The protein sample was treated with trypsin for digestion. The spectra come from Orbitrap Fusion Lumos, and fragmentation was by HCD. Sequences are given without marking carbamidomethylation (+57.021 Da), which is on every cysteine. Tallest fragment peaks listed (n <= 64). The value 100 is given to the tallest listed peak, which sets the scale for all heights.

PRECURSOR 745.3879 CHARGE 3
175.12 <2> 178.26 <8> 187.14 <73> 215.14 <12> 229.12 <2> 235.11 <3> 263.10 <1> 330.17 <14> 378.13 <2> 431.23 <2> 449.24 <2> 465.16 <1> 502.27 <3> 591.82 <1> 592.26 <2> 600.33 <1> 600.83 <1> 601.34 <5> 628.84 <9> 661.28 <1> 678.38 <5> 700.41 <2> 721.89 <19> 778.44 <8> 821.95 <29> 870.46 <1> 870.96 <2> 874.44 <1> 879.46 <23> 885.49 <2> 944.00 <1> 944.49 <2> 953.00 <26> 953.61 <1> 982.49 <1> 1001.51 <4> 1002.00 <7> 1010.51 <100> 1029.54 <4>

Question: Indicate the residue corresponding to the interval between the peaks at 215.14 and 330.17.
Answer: The two peaks differ by 115.03; this matches aspartate (D), residue mass 115.03.

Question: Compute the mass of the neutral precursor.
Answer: 2233.142 Da, the result of (m/z minus 1.00728) times 3.

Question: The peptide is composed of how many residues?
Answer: Residues: 21.

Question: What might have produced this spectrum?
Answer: TIDFDSLSVGR[Methyl]GSGQVVAQQR
Estimated confidence: very likely

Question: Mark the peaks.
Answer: 1010.51 -> y(19)^2, 187.14 -> a(2), 821.95 -> y(16)^2, 953.00 -> y(18)^2, 879.46 -> y(17)^2, 721.89 -> y(14)^2, 330.17 -> b(3), 215.14 -> b(2), 628.84 -> y(12)^2, 778.44 -> y(15)^2, 1002.00 -> y(19)-NH3^2, 601.34 -> y(5), 678.38 -> y(13)^2, 1001.51 -> y(19)-H2O^2, 1029.54 -> y(10), 235.11 -> internal-DF-CO, 502.27 -> y(4), 378.13 -> internal-DFD, 700.41 -> y(6), 175.12 -> y(1), 944.49 -> y(18)-NH3^2, 870.96 -> y(17)-NH3^2, 885.49 -> y(8), 431.23 -> y(3), 592.26 -> b(5), 229.12 -> internal-ID, 661.28 -> b(6)-H2O, 263.10 -> internal-DF, 870.46 -> y(17)-H2O^2, 591.82 -> y(11)-NH3^2, 600.83 -> y(11)^2 iso1, 465.16 -> internal-DFDS, 600.33 -> y(11)^2, 944.00 -> y(18)-H2O^2